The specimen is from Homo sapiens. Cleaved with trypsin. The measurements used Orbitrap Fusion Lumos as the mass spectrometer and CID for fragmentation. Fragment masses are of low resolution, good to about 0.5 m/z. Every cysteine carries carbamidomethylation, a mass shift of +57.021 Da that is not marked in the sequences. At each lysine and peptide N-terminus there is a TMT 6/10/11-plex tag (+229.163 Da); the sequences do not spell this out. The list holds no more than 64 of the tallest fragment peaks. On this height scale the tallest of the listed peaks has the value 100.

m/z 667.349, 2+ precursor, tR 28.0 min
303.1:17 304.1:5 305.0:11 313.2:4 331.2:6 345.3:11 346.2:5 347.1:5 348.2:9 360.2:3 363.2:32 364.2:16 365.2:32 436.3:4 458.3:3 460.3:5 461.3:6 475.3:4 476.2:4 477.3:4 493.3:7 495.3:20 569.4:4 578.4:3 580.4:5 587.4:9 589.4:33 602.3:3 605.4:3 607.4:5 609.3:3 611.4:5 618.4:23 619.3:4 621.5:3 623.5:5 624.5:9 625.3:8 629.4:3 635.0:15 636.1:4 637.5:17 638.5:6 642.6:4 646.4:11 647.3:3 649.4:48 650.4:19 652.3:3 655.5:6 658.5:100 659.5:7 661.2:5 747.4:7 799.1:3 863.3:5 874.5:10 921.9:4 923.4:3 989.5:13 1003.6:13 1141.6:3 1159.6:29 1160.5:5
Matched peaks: 313.2 is y2-H2O | 331.2 is y2 | 345.3 is b1 | 365.2 is y6-H2O 2+ | 458.3 is b2 | 460.3 is y3 | 495.3 is y8 2+ | 569.4 is b3-H2O | 587.4 is b3 | 589.4 is y4 | 646.4 is a4 | 658.5 is prec-H2O 2+ | 747.4 is y6 | 874.5 is b6 | 989.5 is y8 | 1003.6 is b7 | 1141.6 is b8-H2O | 1159.6 is b8 | 1160.5 is b8 isotope
Assignment: DLESAEERR (0.98)
Formula: C51[13C]4H93N16[15N]O21
Explained intensity: 47%
Bonds covered: 7 of 8
From protein: 26S proteasome non-ATPase regulatory subunit 3 (PSMD3, O43242)
Location: 504-512
Precursor neutral mass: 1332.683 Da
Order not shown by the fragments: S4-A5